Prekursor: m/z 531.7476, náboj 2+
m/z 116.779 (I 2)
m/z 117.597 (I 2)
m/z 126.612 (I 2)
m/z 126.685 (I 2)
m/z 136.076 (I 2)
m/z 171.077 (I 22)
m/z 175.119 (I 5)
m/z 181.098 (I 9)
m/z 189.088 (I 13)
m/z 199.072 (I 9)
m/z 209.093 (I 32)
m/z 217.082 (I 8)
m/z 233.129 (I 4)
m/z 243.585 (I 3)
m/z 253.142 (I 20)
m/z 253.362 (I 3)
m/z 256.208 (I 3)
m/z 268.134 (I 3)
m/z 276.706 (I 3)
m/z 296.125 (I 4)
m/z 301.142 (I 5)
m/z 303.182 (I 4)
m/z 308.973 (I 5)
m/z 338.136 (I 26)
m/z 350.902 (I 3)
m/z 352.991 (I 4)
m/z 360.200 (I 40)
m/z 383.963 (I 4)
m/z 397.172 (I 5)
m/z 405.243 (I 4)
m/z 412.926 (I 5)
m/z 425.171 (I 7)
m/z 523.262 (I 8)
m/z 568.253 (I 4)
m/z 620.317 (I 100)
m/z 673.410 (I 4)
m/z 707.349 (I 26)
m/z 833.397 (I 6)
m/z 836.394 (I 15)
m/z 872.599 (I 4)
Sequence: EPESPYGQR
Confidence: 0.99
Monoisotopic mass: 1061.4778 Da
Bonds covered: 7 of 8
Protein match: Terminal nucleotidyltransferase 4A (TENT4A, Q5XG87)
Organism: Homo sapiens
Order not shown by the fragments: E1-P2
Assigned peaks:
* 136.076 = imm Y
* 175.119 = y1
* 189.088 = internal ES-CO
* 199.072 = internal ES-H2O
* 209.093 = b2-H2O
* 217.082 = internal ES
* 303.182 = y2
* 338.136 = b3-H2O
* 360.200 = y3
* 425.171 = b4-H2O
* 523.262 = y4
* 620.317 = y5
* 707.349 = y6
* 836.394 = y7

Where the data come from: The specimen is from Homo sapiens. Proteins were cut into peptides with trypsin. Note that fragmentation was by HCD.